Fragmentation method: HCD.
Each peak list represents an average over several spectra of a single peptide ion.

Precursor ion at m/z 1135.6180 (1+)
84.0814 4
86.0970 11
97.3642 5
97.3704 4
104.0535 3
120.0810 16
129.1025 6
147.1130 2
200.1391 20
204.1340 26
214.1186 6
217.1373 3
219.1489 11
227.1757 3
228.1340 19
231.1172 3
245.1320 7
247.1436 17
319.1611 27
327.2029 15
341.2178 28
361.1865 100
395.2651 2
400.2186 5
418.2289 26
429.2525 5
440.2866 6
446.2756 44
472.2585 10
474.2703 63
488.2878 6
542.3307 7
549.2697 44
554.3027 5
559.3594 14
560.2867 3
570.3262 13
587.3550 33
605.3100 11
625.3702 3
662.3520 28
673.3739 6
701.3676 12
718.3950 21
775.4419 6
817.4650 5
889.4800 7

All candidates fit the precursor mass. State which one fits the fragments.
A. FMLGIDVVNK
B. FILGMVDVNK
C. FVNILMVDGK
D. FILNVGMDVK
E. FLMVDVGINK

C, sequence FVNILMVDGK.

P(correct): 0.99
What each peak is:
147.1130 y1
204.1340 y2
319.1611 y3
418.2289 y4
549.2697 y5
662.3520 y6
775.4419 y7
889.4800 y8
247.1436 b2
361.1865 b3
474.2703 b4
587.3550 b5
718.3950 b6
817.4650 b7
129.1025 y1-H2O
400.2186 y4-H2O
570.3262 b5-NH3
701.3676 b6-NH3
219.1489 a2
446.2756 a4
559.3594 a5
200.1391 internal-NI-CO
214.1186 internal-VN
217.1373 internal-LM-CO
227.1757 internal-IL
228.1340 internal-NI
231.1172 internal-MV
245.1320 internal-LM
327.2029 internal-VNI
341.2178 internal-NIL
440.2866 internal-VNIL
472.2585 internal-NILM
84.0814 Imm-K-NH3
86.0970 Imm-L/I
104.0535 Imm-M
120.0810 Imm-F